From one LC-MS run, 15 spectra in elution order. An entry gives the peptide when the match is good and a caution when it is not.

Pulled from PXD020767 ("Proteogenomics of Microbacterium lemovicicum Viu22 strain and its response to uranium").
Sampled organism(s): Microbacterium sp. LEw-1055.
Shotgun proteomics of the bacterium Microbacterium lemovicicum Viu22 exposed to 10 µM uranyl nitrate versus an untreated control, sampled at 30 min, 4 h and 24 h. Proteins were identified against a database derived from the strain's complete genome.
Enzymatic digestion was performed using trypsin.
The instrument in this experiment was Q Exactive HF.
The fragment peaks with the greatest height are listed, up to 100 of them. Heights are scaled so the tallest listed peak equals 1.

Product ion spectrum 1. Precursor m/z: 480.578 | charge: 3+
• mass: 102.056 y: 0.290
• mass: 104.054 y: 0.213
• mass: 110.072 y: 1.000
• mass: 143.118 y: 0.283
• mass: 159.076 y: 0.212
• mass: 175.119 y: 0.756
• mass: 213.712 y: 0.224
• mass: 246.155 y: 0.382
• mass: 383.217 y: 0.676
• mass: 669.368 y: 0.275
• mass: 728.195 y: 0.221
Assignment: GGIVRGEMEQHAR
Certainty: 90%
Mods: none
Matched peaks: 102.056 imm E, 104.054 imm M, 110.072 imm H, 175.119 y1, 246.155 y2, 383.217 y3, 669.368 b7

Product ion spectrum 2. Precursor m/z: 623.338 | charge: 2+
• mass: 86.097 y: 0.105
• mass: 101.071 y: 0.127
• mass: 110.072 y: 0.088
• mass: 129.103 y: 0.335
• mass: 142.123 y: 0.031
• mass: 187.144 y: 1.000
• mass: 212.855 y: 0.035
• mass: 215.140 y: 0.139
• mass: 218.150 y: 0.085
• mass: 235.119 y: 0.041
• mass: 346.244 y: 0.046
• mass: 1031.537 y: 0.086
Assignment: TIAENEELKAK
Certainty: 90%
Mods: none
Matched peaks: 86.097 imm L/I, 129.103 y1-H2O, 187.144 a2, 215.140 b2, 218.150 y2, 346.244 y3, 1031.537 y9

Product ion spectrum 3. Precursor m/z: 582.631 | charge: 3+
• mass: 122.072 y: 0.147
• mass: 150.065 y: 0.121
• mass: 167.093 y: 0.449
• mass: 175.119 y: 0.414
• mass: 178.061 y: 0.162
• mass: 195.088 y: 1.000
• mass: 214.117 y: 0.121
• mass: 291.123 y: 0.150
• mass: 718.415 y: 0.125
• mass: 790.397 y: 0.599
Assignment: GHNPLRDPEDGRLNR
Certainty: 60%
Matched peaks: 167.093 a2, 175.119 y1, 195.088 b2, 291.123 b3-H2O, 790.397 b7

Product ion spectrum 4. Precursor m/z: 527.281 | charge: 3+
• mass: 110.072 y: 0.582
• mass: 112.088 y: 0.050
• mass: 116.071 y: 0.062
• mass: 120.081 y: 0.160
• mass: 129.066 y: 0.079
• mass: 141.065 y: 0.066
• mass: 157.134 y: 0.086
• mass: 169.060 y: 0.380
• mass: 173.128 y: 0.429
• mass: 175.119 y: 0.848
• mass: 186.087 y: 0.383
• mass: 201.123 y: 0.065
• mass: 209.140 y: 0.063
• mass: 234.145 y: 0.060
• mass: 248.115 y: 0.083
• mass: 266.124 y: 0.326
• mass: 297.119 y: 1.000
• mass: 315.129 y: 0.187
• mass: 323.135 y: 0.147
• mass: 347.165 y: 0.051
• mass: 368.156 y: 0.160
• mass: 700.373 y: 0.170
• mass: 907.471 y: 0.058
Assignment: no confident match

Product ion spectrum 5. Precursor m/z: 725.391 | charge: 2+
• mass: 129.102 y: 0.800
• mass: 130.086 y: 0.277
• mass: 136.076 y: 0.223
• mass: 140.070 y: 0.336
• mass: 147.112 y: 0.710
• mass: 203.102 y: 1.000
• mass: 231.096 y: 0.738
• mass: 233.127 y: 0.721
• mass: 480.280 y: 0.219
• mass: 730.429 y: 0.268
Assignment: TEPYKTHLAYVK
Certainty: 90%
Mods: none
Matched peaks: 129.102 y1-H2O, 130.086 y1-NH3, 136.076 imm Y, 147.112 y1, 203.102 a2, 231.096 b2, 480.280 y4, 730.429 y6

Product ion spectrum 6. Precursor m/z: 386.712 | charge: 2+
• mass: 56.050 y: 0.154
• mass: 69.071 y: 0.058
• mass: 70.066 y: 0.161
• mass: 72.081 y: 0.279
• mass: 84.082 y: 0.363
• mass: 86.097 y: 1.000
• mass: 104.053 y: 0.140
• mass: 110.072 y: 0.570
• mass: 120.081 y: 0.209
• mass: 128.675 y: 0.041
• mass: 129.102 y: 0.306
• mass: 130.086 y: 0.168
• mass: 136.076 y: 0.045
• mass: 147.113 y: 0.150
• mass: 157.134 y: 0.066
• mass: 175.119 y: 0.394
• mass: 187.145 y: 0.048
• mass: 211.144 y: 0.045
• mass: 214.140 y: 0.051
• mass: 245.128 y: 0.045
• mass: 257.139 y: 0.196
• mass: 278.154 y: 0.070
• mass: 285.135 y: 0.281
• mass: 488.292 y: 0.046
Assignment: no reliable match

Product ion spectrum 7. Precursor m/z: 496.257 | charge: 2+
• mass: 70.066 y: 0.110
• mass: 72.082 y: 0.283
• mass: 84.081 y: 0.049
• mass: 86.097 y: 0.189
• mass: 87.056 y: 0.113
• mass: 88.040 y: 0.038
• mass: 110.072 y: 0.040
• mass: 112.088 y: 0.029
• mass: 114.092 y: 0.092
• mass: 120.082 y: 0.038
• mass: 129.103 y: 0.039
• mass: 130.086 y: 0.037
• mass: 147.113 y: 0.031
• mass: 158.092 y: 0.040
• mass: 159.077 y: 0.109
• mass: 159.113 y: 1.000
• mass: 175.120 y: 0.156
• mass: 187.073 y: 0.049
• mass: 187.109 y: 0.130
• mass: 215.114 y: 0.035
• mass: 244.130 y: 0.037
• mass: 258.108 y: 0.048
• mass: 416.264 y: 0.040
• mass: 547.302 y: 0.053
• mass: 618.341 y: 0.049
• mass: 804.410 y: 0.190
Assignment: not identified

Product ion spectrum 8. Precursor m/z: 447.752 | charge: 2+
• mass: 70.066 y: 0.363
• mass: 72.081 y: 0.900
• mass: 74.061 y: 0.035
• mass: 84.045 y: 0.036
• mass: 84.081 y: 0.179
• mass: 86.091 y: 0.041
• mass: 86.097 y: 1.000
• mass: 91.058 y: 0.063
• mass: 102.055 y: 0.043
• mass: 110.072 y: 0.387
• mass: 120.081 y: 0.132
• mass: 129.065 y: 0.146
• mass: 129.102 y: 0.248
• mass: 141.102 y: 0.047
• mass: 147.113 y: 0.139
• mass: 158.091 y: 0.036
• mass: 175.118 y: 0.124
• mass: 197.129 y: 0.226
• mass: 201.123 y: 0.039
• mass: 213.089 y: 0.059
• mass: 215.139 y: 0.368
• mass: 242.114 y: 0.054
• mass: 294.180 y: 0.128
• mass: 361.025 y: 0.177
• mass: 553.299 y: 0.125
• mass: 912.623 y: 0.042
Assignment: none found

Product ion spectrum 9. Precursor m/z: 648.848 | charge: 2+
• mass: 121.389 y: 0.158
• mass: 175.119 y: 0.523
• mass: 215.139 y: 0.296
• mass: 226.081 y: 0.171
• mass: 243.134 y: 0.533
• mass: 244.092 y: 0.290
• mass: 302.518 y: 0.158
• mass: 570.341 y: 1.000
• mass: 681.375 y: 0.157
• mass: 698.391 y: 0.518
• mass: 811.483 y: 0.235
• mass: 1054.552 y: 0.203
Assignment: IENEIQPINAR
Certainty: 90%
Mods: none
Matched peaks: 175.119 y1, 215.139 a2, 226.081 internal-EN-H2O, 243.134 b2, 244.092 internal-EN, 570.341 y5, 681.375 y6-NH3, 698.391 y6, 811.483 y7, 1054.552 y9

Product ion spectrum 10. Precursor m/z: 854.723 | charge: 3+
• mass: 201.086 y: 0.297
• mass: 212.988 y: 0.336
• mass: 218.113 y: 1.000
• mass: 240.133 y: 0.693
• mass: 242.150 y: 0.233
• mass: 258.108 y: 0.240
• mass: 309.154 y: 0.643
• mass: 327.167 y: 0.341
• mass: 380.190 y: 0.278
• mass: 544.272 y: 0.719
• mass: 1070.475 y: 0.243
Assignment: GIAEGAASSNASAPATGSSSSEGAPAASAQ
Certainty: 60%
Matched peaks: 201.086 y2-NH3, 218.113 y2, 240.133 internal-APA, 242.150 b3, 258.108 internal-AEG, 327.167 internal-ASAP, 544.272 y6, 1070.475 b13-NH3

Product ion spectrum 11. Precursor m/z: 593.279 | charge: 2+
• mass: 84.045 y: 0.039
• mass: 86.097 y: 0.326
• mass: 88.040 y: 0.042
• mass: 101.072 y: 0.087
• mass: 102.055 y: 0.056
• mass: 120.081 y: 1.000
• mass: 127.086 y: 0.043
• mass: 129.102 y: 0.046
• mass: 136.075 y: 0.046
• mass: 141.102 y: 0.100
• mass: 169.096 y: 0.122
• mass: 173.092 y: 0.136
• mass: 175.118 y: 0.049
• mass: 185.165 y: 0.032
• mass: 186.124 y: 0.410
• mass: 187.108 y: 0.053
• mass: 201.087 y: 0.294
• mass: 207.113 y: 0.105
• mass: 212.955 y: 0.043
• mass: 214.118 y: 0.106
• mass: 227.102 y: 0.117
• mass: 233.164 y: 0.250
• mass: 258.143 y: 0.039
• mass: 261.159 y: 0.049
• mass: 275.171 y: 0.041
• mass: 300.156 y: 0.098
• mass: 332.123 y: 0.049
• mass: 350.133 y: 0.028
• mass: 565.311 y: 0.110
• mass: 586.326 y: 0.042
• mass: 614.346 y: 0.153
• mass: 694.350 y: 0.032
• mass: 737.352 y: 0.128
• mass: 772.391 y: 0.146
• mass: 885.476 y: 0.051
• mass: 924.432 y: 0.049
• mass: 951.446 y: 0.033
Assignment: FSDVGDYQVR
Certainty: 99%
Mods: none
Matched peaks: 84.045 imm Q-NH3, 88.040 imm D, 101.072 imm Q, 120.081 imm F, 136.075 imm Y, 175.118 y1, 207.113 a2, 332.123 b3-H2O, 350.133 b3, 565.311 y4, 737.352 y6, 951.446 y8

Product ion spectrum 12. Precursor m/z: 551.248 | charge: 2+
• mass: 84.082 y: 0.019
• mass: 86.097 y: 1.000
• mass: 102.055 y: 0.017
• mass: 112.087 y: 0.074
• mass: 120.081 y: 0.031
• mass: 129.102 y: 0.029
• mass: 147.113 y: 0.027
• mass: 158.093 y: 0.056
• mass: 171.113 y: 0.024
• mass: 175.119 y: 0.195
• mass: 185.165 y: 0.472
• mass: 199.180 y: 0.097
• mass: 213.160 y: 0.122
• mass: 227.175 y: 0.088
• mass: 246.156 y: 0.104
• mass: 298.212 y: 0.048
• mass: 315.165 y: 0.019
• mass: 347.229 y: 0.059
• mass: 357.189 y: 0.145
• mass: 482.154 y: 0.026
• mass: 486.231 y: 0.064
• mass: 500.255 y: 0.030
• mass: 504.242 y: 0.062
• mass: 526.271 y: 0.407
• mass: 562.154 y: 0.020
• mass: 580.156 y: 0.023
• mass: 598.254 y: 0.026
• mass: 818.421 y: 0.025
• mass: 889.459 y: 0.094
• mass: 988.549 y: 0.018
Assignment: no confident match

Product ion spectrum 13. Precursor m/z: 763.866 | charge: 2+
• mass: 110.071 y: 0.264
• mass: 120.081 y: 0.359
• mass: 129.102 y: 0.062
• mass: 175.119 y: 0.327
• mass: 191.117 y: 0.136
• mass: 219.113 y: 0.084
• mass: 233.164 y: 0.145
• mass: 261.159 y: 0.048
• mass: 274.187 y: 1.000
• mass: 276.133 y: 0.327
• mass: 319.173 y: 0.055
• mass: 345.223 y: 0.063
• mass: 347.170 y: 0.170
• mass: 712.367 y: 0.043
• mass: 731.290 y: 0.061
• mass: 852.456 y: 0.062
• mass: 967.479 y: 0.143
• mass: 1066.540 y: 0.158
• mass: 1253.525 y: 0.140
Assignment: FIFDSRDDAADVR
Certainty: 70%
Matched peaks: 120.081 imm F, 175.119 y1, 233.164 a2, 261.159 b2, 274.187 y2, 1253.525 b11
Likely co-fragmented peptide: AFGAIVDKSYEGIR/2 at m/z 763.41, with 219.113 b2, 276.133 b3, 345.223 y3, 347.170 b4, 852.456 y7, 967.479 y8

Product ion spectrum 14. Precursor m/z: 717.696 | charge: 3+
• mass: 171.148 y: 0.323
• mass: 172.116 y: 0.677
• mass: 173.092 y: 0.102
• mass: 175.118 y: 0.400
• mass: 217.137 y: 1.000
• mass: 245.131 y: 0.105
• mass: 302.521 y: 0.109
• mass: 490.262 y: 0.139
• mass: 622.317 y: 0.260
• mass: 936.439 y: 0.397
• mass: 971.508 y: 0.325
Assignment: MLTSDIALRVDPAYDEVSR
Certainty: 60%
Matched peaks: 175.118 y1, 217.137 a2, 245.131 b2, 490.262 y4, 936.439 y8

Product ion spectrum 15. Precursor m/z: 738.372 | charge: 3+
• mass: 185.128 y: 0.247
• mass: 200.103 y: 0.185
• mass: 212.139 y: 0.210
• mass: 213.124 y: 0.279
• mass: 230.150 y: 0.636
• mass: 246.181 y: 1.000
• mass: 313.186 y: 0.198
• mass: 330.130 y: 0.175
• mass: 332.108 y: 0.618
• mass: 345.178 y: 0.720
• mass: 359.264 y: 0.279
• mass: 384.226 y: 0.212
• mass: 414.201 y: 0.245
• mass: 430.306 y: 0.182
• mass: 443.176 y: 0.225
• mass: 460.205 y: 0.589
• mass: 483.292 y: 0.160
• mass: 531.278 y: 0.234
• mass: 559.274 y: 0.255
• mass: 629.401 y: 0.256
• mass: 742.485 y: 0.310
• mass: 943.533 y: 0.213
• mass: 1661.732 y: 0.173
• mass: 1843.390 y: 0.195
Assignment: no reliable match